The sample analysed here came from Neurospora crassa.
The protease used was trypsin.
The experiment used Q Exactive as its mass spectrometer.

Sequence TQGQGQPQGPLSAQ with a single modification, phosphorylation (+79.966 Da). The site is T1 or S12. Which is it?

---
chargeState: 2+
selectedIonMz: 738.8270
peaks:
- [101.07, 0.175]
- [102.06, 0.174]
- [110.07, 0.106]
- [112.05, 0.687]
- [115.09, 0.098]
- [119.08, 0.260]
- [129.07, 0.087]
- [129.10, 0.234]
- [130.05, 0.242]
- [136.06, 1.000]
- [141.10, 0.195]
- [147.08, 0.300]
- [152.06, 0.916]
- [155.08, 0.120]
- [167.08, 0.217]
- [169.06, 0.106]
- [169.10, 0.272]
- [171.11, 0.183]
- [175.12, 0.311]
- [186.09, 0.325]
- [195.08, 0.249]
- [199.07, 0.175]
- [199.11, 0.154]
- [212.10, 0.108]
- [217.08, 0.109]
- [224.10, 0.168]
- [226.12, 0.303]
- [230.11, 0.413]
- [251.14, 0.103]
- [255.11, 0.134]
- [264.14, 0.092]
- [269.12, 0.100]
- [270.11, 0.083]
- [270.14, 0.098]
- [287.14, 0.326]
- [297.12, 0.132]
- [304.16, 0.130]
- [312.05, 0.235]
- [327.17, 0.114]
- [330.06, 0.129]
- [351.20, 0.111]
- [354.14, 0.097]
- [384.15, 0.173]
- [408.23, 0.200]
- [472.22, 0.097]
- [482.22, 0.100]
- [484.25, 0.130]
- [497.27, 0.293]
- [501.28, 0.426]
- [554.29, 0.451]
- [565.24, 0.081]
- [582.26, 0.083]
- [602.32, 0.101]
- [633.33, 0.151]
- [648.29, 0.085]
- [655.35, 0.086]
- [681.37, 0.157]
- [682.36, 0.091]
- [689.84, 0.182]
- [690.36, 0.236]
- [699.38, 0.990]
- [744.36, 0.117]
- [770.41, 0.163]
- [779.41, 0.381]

The fragment evidence, b(2) at 230.11 and b(5) at 472.22, agrees with S12 but not with T1. Answer: S12 (TQGQGQPQGPLS[Phospho]AQ).

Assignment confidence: near certain
Fragment assignments:
imm(Q) 101.07
y(1)-H2O 129.07
y(1)-NH3 130.05
y(1) 147.08
b(2)-H2O 212.10
b(2) 230.11
b(3)-H2O 269.12
b(3)-NH3 270.11
b(3) 287.14
b(5) 472.22
y(5)-H3PO4 497.27
y(6)-H3PO4 554.29
b(6)-H2O 582.26
y(7)-H3PO4 682.36
prec-H3PO4++ 689.84
y(8)-H3PO4 779.41